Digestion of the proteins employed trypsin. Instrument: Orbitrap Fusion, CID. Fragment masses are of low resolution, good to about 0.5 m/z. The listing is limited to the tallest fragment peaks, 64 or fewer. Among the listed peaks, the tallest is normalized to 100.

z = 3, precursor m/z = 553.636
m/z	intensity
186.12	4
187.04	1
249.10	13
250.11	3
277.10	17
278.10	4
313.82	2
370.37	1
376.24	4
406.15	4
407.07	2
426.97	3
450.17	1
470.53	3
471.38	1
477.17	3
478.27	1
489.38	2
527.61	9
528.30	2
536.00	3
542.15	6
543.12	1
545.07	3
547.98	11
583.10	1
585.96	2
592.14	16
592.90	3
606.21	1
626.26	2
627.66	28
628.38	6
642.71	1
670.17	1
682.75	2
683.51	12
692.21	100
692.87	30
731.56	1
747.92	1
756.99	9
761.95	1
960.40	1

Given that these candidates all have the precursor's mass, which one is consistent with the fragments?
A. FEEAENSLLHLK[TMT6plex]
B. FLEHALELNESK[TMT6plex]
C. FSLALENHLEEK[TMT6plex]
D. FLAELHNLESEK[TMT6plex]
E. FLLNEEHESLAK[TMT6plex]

The answer is A.

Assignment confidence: 0.99
Peak labels: [(376.24, "y1"), (426.97, "y5²⁺"), (470.53, "y6²⁺"), (527.61, "y7²⁺"), (592.14, "y8²⁺"), (627.66, "y9²⁺"), (692.21, "y10²⁺"), (277.10, "b2"), (406.15, "b3"), (477.17, "b4"), (249.10, "a2"), (547.98, "p-H2O³⁺"), (407.07, "b3 M+1")]